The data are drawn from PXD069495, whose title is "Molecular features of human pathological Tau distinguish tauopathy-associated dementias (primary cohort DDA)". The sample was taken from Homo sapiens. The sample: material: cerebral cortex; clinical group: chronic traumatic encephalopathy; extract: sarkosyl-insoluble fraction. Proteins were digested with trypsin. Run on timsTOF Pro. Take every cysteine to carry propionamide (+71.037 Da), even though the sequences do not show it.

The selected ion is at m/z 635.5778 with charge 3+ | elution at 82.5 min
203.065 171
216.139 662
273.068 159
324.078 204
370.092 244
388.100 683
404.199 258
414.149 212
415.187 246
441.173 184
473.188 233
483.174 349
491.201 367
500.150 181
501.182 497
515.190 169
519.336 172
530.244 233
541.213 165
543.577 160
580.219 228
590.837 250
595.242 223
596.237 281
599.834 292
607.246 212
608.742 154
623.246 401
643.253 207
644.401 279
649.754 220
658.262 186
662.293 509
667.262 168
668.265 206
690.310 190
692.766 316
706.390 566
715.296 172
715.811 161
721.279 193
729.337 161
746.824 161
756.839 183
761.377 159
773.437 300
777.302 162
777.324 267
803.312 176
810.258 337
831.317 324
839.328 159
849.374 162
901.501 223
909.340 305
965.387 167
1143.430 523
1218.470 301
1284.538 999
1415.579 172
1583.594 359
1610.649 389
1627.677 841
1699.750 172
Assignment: IEDDM[Oxidation]DGGDWSFCDGR, 0.60
Neutral mass: 1903.712 Da
Fragment assignments: 473.188 b4 | 643.253 y11(2+)